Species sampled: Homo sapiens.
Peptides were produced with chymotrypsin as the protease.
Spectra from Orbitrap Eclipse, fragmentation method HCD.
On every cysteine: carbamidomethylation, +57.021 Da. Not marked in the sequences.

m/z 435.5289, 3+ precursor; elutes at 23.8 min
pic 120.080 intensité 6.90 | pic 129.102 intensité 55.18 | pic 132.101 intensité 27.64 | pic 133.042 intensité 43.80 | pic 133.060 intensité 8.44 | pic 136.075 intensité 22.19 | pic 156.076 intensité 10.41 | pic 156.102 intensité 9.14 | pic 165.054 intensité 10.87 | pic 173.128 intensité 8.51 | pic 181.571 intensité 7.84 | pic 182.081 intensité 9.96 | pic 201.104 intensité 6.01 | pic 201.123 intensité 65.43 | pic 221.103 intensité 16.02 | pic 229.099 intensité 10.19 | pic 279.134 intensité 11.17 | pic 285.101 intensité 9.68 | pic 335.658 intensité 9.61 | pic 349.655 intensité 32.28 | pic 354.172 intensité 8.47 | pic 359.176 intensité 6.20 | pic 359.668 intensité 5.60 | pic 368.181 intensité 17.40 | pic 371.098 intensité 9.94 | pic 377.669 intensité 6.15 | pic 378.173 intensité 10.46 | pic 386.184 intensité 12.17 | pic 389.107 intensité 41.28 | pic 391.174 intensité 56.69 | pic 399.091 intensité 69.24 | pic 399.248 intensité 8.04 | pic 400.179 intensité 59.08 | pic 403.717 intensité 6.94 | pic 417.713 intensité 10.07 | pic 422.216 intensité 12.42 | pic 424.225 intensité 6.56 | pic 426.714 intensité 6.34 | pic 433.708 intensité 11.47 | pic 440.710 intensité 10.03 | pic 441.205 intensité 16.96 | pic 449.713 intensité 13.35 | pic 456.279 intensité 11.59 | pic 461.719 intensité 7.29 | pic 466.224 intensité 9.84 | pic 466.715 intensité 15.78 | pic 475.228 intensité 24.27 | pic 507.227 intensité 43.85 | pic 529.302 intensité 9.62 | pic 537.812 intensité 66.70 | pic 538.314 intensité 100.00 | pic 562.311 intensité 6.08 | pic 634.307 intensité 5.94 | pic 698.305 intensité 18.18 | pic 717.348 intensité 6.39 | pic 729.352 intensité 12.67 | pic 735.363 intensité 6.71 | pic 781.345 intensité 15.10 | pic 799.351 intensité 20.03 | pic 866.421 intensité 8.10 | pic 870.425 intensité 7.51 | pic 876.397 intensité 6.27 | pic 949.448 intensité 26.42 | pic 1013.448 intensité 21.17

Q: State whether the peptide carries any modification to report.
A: The answer is yes: oxidation on M1.

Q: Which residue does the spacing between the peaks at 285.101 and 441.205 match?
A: A gap of 156.104 fits arginine (R), residue mass 156.101.

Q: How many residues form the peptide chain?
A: 10 residues long.

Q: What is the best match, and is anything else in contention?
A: M(+15.99)HRQETVDCL
Match confidence: confident, 98%

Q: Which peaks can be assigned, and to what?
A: b6++ (400.179); b6-H2O++ (391.174); b8++ (507.227); C(cam) immonium (133.042); b5++ (349.655); y1+ (132.101); b8-CH4SO+ (949.448); b8+ (1013.448); b6+ (799.351); b5+ (698.305); b3+ (441.205); b3++ (221.103); b6-H2O+ (781.345); b7++ (449.713); b7-H2O++ (440.710); b2+ (285.101); b5-CH4SO+ (634.307)

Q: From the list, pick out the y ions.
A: y1.

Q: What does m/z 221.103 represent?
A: The ion at m/z 221.103 is b3++, corresponding to the first 3 residues (MHR), charge 2+.